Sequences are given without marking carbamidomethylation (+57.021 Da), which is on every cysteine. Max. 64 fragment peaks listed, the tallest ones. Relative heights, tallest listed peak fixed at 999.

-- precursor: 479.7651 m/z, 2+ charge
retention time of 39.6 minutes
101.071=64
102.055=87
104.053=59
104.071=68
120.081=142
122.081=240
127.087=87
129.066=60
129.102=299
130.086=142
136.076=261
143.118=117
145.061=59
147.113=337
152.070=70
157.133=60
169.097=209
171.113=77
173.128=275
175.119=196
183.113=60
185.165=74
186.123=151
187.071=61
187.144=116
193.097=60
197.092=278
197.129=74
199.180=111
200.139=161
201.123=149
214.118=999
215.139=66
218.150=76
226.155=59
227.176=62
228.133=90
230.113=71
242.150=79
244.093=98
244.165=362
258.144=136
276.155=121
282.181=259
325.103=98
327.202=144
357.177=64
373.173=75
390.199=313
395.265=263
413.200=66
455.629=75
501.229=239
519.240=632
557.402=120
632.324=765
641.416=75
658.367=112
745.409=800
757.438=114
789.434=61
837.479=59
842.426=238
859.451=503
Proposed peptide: VNLLENEK
Posterior probability: 0.99
Lower-ranked matches: none
Elemental formula: C41H71N11O15
Monoisotopic mass: 957.5131 Da
Error: +2.6 ppm
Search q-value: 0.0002
Observed mass: 957.516 Da
Marked peaks:
y1: 147.113
y2: 276.155
y3: 390.199
y4: 519.240
y5: 632.324
y6: 745.409
y7: 859.451
b2: 214.118
b3: 327.202
y1-18: 129.102
y1-17: 130.086
y2-18: 258.144
y3-17: 373.173
y4-18: 501.229
y7-17: 842.426
b2-17: 197.092
a2: 186.123
int(LL-28): 199.180
int(NL-28): 200.139
int(LL): 227.176
int(NL): 228.133
int(EN): 244.093
int(LEN): 357.177
Imm-E: 102.055

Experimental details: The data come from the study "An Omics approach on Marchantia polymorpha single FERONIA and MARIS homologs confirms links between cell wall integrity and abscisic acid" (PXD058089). The material is from Marchantia polymorpha. Enzyme: trypsin. MS/MS on Q Exactive Plus, fragmentation by HCD.